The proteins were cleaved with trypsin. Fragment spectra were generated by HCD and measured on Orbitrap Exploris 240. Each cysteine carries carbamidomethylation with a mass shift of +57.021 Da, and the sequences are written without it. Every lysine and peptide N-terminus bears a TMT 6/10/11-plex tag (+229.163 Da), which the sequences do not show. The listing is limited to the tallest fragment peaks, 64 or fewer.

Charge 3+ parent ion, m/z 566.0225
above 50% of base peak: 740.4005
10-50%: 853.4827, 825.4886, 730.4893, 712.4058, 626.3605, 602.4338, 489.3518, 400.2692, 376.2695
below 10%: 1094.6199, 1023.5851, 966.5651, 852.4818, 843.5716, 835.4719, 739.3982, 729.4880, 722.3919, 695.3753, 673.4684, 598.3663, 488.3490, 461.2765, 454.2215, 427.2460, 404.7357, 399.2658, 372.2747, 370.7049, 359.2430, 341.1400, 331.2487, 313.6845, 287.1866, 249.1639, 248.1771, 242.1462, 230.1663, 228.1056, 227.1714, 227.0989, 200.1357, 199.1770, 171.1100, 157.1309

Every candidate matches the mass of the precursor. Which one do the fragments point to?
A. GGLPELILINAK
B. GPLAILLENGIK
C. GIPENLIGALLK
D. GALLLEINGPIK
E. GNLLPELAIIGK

It's C: GIPENLIGALLK. For the b and y ions, the match counts are 2 for A, 3 for B, 14 for C, 3 for D and 6 for E.

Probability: 99%
Assignments: IG internal at 171.11, LI-CO internal at 199.18, PE internal at 227.10, LI internal at 227.17, intact tag at 230.17, IGA internal at 242.15, b1 at 287.19, PEN internal at 341.14, y1-NH3 at 359.24, a2 at 372.27, y1 at 376.27, b2 at 400.27, IPEN internal at 454.22, y2 at 489.35, a4 at 598.37, y3 at 602.43, b4 at 626.36, y4 at 673.47, a5 at 712.41, b5-H2O at 722.39, y5 at 730.49, b5 at 740.40, a6 at 825.49, b6-H2O at 835.47, y6 at 843.57, b6 at 853.48, b7 at 966.57, b8 at 1023.59, b9 at 1094.62